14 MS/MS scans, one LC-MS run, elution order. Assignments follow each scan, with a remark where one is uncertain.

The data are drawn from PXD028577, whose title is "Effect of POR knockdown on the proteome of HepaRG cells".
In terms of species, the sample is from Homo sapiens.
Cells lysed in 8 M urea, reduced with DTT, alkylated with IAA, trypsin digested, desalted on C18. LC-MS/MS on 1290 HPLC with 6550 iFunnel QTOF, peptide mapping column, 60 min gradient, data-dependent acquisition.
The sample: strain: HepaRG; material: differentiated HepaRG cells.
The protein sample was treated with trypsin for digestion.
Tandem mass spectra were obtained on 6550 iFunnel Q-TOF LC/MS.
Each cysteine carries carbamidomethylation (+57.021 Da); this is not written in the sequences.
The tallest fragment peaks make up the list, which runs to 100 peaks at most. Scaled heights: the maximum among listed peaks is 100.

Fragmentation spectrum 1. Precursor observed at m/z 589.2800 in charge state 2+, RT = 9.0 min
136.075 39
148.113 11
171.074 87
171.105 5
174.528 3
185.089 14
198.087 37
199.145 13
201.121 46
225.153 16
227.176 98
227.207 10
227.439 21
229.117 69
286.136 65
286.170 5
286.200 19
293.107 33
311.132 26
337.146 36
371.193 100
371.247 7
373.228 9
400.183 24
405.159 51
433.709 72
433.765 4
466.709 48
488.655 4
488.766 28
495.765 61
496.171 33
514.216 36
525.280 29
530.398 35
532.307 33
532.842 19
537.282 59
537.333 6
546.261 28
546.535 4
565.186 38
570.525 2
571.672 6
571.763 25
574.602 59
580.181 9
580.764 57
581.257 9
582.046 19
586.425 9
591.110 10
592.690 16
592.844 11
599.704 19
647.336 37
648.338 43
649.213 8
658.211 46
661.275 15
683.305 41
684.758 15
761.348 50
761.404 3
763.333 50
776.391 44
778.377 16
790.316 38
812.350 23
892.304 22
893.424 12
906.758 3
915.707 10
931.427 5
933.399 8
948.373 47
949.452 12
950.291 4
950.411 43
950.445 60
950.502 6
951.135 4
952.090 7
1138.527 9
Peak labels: 647.336 y5, 778.377 y6 +M, 949.452 y8 +GN, 229.117 b2 +DL, 286.136 b3 +G, 400.183 b4 +N, 761.348 y6-NH3, 931.427 y8-H2O, 466.709 y8-NH3(2+), 201.121 a2, 580.764 p-NH3(2+)
Candidate sequences:
1. DLGNMEENKK | 90%
PTMs: none | Intensity explained: 19% | Organism: Homo sapiens

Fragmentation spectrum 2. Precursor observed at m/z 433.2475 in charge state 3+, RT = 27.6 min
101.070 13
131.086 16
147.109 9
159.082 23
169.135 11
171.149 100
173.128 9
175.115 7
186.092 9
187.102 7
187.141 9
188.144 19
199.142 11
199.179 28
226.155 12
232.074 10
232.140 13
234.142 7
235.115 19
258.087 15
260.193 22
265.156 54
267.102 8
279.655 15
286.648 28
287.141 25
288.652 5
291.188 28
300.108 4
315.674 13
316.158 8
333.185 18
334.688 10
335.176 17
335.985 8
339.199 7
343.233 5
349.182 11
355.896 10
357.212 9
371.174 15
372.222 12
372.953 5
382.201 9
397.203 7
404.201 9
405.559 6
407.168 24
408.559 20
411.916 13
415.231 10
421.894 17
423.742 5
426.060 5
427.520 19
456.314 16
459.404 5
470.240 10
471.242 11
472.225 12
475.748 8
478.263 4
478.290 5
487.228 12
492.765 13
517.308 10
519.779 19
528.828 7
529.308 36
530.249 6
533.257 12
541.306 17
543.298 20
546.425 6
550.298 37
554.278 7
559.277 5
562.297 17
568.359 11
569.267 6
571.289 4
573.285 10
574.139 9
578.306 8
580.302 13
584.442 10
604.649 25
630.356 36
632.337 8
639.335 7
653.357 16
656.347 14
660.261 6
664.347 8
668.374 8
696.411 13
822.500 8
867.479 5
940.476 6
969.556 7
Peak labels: 175.115 y1 +R, 232.140 y2 +G, 333.185 y3 +T, 529.308 y5 +PV, 265.156 y5(2+), 630.356 y6 +T, 315.674 y6(2+), 550.298 y10(2+), 199.142 b2 +VV, 668.374 b6, 316.158 y3-NH3, 415.231 y4-NH3, 492.765 y9-H2O(2+), 171.149 a2, 371.174 int(PCL), 470.240 int(VPCL), 571.289 int(PCLVT)
Candidate sequences:
1. VVPCLVTPVTGR | 90%
PTMs: only the fixed ones | Intensity explained: 29% | Organism: Homo sapiens

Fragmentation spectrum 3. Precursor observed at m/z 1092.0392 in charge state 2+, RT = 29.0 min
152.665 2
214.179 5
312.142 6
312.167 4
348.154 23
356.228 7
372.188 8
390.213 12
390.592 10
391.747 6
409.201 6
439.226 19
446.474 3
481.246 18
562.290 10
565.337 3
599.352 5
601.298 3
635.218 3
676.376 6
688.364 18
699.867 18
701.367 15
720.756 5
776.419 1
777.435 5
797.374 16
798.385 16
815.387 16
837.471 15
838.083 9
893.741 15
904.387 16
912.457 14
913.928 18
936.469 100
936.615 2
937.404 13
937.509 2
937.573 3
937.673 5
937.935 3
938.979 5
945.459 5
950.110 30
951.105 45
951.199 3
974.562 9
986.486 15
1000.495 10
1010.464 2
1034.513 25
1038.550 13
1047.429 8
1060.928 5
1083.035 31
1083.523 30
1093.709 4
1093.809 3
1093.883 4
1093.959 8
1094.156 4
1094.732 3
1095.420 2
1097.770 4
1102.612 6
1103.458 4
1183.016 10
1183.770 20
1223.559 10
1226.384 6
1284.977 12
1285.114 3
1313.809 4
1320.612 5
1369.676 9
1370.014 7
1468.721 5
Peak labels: 390.213 y3 +WGK, 562.290 y5 +TA, 776.419 y7 +TI, 1000.495 y9 +HS, 936.469 y18(2+), 1034.513 y20(2+) +PV, 409.201 b4, 815.387 b8, 912.457 b9 +P, 1320.612 b13, 797.374 b8-H2O, 1083.035 p-H2O(2+), 1083.523 p-NH3(2+), 439.226 int(HSTI)
Candidate sequences:
1. DPVPGYSVPAAEHSTITAWGK | 90%
PTMs: none | Intensity explained: 34% | Organism: Homo sapiens

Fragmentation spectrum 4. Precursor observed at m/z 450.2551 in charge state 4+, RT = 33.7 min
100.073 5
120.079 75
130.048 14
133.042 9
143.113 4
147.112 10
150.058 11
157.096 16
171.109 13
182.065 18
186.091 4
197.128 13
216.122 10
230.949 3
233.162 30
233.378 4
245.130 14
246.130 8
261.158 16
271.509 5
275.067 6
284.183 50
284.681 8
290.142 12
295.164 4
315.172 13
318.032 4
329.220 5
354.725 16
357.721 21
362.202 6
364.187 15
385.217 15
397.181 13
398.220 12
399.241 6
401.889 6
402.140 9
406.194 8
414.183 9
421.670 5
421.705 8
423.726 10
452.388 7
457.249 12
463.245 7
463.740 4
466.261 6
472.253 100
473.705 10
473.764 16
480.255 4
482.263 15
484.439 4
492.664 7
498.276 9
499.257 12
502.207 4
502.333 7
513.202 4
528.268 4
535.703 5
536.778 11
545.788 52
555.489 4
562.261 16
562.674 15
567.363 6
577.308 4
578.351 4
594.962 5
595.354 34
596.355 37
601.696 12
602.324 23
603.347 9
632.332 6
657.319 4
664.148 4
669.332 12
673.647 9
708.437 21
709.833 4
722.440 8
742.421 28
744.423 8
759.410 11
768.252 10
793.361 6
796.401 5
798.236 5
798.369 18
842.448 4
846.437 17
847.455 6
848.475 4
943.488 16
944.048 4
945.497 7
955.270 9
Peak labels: 147.112 y1 +K, 545.788 y9(2+), 364.187 y9(3+), 602.324 y10(2+) +I, 401.889 y10(3+), 482.263 b4, 595.354 b5 +I, 708.437 b6 +I, 354.725 b6(2+), 536.778 y9-H2O(2+)
Candidate sequences:
1. RDPIIILQDRMVNSK | 80%

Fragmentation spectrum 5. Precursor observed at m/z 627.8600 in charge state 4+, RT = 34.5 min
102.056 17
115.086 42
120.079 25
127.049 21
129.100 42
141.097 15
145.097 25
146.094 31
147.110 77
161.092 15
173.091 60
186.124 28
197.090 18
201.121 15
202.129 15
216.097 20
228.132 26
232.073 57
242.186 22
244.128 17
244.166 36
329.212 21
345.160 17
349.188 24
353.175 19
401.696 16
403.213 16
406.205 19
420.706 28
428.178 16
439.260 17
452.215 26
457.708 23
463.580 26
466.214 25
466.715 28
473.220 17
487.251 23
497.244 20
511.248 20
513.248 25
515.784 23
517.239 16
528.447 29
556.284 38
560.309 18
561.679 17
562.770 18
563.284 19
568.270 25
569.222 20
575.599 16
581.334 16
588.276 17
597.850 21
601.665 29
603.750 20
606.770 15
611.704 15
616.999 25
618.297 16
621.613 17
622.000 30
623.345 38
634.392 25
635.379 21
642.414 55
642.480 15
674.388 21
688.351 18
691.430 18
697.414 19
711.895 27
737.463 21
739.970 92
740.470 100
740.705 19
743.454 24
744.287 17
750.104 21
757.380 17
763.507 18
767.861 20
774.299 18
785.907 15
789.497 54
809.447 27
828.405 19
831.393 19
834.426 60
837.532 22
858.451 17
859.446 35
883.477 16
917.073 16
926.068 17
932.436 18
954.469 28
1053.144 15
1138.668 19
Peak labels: 147.110 y1 +K, 642.414 y6, 743.454 y7 +T, 1138.668 y11, 739.970 y14(2+) +VIK, 789.497 y15(2+) +V, 173.091 b2 +TA, 244.128 b3 +A, 517.239 b5 +CL, 588.276 b6 +A, 883.477 b18(2+), 129.100 y1-H2O, 242.186 y2-H2O, 145.097 a2, 740.470 y14(2+) iso1
Candidate sequences:
1. TAACLAAGNTVVIKPAQVTPLTALK | 90%
PTMs: only the fixed ones | Intensity explained: 25% | Organism: Homo sapiens

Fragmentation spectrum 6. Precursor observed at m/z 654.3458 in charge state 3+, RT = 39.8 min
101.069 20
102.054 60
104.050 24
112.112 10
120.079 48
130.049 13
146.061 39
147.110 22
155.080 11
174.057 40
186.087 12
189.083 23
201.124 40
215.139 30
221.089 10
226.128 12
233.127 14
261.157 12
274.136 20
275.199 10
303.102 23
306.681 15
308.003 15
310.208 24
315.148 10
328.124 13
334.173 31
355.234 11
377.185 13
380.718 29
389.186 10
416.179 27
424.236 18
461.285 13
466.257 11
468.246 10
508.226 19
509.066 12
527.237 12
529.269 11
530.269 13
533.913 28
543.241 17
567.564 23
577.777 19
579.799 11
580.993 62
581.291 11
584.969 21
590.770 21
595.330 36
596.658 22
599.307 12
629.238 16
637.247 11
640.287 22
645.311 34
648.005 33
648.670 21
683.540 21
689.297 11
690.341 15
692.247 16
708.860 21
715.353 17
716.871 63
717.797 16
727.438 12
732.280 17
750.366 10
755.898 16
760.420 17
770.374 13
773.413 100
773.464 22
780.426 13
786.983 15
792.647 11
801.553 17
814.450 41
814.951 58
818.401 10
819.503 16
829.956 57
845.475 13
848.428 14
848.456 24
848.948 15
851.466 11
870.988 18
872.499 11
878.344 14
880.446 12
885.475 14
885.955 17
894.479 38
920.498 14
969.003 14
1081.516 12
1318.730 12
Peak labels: 845.475 y7, 595.330 y10(2+) +TSR, 716.871 y12(2+) +QD, 773.413 y13(2+) +I, 829.956 y14(2+) +L, 894.479 y15(2+) +E, 174.057 b1 +[Acetyl]-M, 303.102 b2 +E, 416.179 b3 +L, 529.269 b4 +I, 885.475 y15-H2O(2+), 885.955 y15-NH3(2+), 146.061 a1, 648.670 p-NH3(3+), 355.234 int(LIQ), 101.069 Imm-Q, 102.054 Imm-E, 104.050 Imm-M
Candidate sequences:
1. [Acetyl]-MELIQDTSRPPLEYVK | 90%
PTMs: acetylation on the N-terminus | Intensity explained: 29%

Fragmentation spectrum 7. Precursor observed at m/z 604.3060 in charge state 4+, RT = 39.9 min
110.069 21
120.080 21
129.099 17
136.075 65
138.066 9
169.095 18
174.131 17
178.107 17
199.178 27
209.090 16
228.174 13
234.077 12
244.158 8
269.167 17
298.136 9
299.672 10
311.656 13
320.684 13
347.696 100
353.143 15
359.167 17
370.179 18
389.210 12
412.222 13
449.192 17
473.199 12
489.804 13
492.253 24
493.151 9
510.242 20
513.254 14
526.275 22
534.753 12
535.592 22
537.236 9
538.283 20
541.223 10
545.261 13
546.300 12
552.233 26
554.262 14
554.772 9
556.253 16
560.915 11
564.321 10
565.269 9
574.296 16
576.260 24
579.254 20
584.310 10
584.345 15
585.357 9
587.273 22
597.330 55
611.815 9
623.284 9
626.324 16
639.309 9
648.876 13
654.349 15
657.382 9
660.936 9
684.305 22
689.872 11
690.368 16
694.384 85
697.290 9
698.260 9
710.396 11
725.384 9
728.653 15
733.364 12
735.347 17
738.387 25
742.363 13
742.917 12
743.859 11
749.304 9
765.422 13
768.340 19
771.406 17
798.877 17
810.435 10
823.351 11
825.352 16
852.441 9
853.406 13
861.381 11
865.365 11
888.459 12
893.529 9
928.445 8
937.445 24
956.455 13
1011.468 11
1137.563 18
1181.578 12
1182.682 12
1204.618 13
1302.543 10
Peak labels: 597.330 y5, 694.384 y6 +P, 347.696 y6(2+), 765.422 y7 +A, 537.236 b5, 684.305 b6 +F, 1011.468 b9 +MPV, 1181.578 b11 +LG, 743.859 b14(2+) +FGT, 554.262 b10-NH3(2+), 735.347 b14-NH3(2+), 110.069 Imm-H, 120.080 Imm-F, 136.075 Imm-Y
Candidate sequences:
1. LNDGHFMPVLGFGTYAPPEVPR | 90%
PTMs: none | Intensity explained: 28%

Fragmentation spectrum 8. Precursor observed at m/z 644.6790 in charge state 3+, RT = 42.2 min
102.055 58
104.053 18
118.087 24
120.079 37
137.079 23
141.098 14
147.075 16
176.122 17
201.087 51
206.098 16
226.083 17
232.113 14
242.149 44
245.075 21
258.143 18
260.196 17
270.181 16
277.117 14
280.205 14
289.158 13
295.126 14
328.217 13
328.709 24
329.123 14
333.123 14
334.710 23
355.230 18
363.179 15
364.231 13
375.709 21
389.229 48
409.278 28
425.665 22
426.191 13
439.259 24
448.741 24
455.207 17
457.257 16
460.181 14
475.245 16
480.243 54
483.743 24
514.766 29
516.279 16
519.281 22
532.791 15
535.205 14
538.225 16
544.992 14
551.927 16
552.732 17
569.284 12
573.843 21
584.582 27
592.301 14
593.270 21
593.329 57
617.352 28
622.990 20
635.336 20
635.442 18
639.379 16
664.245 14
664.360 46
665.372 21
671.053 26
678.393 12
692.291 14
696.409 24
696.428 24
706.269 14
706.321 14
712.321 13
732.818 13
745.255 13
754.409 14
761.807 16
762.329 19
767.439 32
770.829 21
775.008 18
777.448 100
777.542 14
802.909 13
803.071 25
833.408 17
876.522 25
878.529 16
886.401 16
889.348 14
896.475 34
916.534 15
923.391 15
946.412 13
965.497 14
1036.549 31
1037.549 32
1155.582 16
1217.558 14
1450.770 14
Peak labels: 480.243 y4, 593.329 y5 +L, 664.360 y6 +A, 777.448 y7 +L, 389.229 y7(2+), 876.522 y8 +V, 1036.549 y9 +C, 242.149 b2 +QL, 355.230 b3 +I, 696.409 b7, 767.439 b8 +A, 896.475 b9 +E, 1155.582 b11 +CV, 258.143 y2-H2O, 232.113 y4-NH3(2+), 678.393 b7-H2O, 102.055 Imm-E, 120.079 Imm-F, 1037.549 y9 iso1
Candidate sequences:
1. QLIQGGVAECVLALGFEK | 95%
PTMs: only the fixed ones | Intensity explained: 33% | Organism: Homo sapiens

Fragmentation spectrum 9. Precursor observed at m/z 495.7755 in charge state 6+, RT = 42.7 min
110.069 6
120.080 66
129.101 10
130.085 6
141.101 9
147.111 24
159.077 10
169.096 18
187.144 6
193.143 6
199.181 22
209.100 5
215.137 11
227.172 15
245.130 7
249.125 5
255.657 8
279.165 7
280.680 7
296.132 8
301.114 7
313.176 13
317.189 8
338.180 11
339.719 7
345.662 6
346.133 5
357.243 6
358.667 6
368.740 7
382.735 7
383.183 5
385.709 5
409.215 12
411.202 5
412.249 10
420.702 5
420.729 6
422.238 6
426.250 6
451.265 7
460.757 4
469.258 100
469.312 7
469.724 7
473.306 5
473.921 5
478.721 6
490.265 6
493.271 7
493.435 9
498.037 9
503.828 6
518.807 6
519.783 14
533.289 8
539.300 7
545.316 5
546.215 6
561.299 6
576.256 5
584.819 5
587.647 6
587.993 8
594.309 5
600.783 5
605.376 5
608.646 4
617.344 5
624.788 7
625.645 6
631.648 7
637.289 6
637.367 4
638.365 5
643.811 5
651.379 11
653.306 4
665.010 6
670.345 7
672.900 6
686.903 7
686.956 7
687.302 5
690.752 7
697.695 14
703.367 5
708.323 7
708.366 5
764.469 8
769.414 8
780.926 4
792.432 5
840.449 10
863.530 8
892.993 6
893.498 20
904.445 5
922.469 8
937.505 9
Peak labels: 147.111 y1 +K, 533.289 y5, 670.345 y6 +H, 769.414 y7 +V, 840.449 y8 +A, 420.729 y8(2+), 937.505 y9 +P, 469.258 y9(2+), 313.176 y9(3+), 519.783 y10(2+) +T, 631.648 y18(3+), 227.172 b2 +LL, 451.265 b4 +SH, 651.379 b6 +SL, 764.469 b7 +L, 382.735 b7(2+), 863.530 b8 +V, 686.903 b13(2+), 892.993 b17(2+), 129.101 y1-H2O, 130.085 y1-NH3, 317.189 b6-H2O(2+), 199.181 a2, 141.101 int(PA-CO), 159.077 int(AS), 169.096 int(PA), 187.144 int(TL-CO), 215.137 int(TL), 296.132 int(ASH), 338.180 int(LSH), 409.215 int(LASH), 110.069 Imm-H, 120.080 Imm-F
Candidate sequences:
1. LLSHSLLVTLASHLPSDFTPAVHASLDK | 99%
PTMs: none | Intensity explained: 53% | Organism: Bos taurus

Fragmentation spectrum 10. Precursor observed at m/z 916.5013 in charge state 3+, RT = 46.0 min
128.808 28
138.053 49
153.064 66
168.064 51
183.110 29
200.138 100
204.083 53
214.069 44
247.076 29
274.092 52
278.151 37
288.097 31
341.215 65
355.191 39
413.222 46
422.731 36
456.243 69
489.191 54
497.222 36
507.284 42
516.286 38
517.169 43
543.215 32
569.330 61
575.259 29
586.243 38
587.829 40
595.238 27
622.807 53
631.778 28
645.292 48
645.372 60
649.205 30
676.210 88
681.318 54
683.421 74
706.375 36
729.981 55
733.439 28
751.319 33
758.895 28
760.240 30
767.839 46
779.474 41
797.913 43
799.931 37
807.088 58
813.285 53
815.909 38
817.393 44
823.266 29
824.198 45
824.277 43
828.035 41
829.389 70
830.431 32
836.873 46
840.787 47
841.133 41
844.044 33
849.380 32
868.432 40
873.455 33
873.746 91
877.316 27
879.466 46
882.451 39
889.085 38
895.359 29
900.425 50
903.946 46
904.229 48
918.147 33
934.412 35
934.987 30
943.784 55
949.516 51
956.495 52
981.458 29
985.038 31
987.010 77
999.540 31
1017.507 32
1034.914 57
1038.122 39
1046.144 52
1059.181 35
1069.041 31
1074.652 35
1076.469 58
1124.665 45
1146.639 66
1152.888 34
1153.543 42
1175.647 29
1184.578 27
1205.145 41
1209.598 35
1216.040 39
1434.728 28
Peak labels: 278.151 y2 +MK, 587.829 y10(2+), 758.895 y13(2+) +NLD, 985.038 y17(2+), 1146.639 y20(2+) +PLI, 341.215 b3 +LNL, 456.243 b4 +D, 779.474 b7 +PLI, 200.138 a2
Candidate sequences:
1. LNLDPLITHTLNLDKINEAVELMK | 90%
PTMs: none | Intensity explained: 11% | Organism: Homo sapiens

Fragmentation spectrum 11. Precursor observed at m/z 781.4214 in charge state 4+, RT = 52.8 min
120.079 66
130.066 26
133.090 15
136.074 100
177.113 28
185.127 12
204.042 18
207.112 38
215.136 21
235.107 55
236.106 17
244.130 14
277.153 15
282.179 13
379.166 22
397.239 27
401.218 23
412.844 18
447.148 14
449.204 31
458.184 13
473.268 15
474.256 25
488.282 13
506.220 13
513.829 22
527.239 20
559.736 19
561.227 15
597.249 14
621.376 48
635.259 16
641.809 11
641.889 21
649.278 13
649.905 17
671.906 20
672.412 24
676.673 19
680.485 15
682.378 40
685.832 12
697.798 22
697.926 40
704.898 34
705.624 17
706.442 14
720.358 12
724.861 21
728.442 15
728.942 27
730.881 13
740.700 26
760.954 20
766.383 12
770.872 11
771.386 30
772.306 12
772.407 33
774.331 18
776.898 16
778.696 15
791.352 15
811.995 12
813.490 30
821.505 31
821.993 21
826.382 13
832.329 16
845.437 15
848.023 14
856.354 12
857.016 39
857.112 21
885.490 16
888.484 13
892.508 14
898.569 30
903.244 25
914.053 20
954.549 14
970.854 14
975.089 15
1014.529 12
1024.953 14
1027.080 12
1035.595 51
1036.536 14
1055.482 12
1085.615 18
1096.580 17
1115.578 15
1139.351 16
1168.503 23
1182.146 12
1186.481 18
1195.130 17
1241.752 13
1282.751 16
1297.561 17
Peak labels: 898.569 y8, 513.829 y9(2+) +K, 1241.752 y11 +SQ, 621.376 y11(2+), 671.906 y12(2+) +T, 728.442 y13(2+) +L, 821.505 y15(2+) +SV, 857.016 y16(2+) +A, 1035.595 y19(2+) +DEI, 235.107 b2 +YA, 449.204 b4 +VD, 791.352 b7 +DVQ, 1168.503 b10 +YVD, 1297.561 b11 +E, 848.023 y16-H2O(2+), 1027.080 y19-NH3(2+), 774.331 b7-NH3, 207.112 a2, 458.184 int(DDVQ), 506.220 int(DVQY), 136.074 Imm-Y, 672.412 y12(2+) iso1
Candidate sequences:
1. YAVDDVQYVDEIASVLTSQKPSVLLTLR | 90%
PTMs: none | Intensity explained: 30% | Organism: Homo sapiens

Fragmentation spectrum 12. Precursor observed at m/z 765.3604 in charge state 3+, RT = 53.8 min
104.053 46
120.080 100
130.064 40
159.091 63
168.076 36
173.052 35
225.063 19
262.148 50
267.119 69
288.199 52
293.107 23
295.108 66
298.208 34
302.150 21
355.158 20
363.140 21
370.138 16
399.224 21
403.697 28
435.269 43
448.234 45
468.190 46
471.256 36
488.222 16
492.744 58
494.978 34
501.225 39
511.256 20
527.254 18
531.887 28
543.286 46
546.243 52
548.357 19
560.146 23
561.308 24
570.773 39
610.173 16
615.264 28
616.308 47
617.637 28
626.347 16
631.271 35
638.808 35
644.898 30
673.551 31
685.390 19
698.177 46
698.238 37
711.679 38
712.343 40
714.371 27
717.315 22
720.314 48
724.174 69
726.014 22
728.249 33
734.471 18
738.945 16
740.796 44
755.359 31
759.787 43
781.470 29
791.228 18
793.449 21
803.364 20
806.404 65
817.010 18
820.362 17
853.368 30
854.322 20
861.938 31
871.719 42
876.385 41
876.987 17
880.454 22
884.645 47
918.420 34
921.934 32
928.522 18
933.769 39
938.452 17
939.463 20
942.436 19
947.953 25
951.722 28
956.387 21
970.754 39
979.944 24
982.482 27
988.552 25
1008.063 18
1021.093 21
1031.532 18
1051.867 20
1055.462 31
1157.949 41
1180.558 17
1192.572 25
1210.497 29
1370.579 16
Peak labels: 262.148 y2 +SR, 448.234 y3 +W, 561.308 y4 +L, 806.404 y6 +NM, 403.697 y6(2+), 638.808 y10(2+), 712.343 y11(2+) +F, 302.150 b3-H2O, 853.368 b7-H2O, 854.322 b7-NH3, 104.053 Imm-M, 120.080 Imm-F, 159.091 Imm-W
Candidate sequences:
1. ATFMYEQFPELMNMLWSR | 90%
PTMs: none | Intensity explained: 18% | Organism: Homo sapiens

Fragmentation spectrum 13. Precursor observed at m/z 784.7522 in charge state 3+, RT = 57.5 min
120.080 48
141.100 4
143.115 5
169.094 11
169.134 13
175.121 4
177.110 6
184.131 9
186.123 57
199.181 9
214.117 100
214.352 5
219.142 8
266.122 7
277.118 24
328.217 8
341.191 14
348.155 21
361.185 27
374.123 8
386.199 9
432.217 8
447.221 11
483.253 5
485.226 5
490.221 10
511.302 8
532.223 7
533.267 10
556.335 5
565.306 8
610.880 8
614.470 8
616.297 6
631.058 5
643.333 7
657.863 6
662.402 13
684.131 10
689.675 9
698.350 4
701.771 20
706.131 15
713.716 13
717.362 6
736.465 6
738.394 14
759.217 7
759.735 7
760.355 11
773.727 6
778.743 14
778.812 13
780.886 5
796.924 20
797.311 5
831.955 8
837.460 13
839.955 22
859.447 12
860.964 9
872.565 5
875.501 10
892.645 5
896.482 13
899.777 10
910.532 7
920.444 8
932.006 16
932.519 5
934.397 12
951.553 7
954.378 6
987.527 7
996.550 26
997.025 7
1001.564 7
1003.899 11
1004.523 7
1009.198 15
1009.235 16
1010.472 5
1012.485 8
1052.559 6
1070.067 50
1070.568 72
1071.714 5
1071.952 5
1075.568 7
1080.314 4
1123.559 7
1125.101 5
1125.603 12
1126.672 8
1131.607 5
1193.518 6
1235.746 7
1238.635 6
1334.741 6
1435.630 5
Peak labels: 341.191 y3 +HGK, 1010.472 y9, 1123.559 y10 +L, 839.955 y15(2+), 896.482 y16(2+) +L, 932.006 y17(2+) +A, 996.550 y18(2+) +E, 1070.067 y19(2+) +F, 214.117 b2 +NV, 361.185 b3 +F, 490.221 b4 +E, 987.527 y18-H2O(2+), 860.964 b16-H2O(2+), 186.123 a2, 778.743 p-H2O(3+), 348.155 int(FEA), 447.221 int(VFEA), 120.080 Imm-F, 1070.568 y19(2+) iso1
Candidate sequences:
1. NVFEALSELIILTASHCLHGK | 90%
PTMs: only the fixed ones | Intensity explained: 44% | Organism: Homo sapiens

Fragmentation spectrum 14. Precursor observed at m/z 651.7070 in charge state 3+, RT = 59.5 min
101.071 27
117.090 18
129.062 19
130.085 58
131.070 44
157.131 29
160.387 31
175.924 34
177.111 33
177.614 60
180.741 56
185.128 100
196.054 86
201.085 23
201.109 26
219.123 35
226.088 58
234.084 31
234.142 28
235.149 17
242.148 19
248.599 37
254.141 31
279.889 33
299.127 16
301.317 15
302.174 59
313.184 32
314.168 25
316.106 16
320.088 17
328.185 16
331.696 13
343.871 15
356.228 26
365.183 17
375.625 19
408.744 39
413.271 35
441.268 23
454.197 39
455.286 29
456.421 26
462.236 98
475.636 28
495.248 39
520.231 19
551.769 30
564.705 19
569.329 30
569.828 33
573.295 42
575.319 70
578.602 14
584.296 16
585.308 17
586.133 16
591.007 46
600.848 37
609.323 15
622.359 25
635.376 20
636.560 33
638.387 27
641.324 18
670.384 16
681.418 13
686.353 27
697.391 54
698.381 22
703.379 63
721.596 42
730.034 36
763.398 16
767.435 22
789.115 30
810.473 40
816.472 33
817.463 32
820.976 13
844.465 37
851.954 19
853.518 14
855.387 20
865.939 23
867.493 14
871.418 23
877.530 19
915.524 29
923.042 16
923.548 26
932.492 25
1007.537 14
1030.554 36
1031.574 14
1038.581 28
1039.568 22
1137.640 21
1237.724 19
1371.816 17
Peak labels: 234.142 y2 +SK, 365.183 y3 +M, 462.236 y4 +P, 575.319 y5 +L, 703.379 y6 +Q, 816.472 y7 +L, 915.524 y8 +V, 1030.554 y9 +D, 185.128 b2 +AL, 314.168 b3 +E, 584.296 b6 +AAQ, 697.391 b7 +I, 810.473 b8 +I, 923.548 b9 +I, 1038.581 b10 +D, 1137.640 b11 +V, 130.085 y1-NH3, 686.353 y6-NH3, 157.131 a2, 313.184 int(AQI), 328.185 int(IDV), 441.268 int(IIDV), 455.286 int(IIID), 101.071 Imm-Q
Candidate sequences:
1. ALEAAQIIIDVLQLPMSK | 99%
PTMs: none | Intensity explained: 31% | Organism: Homo sapiens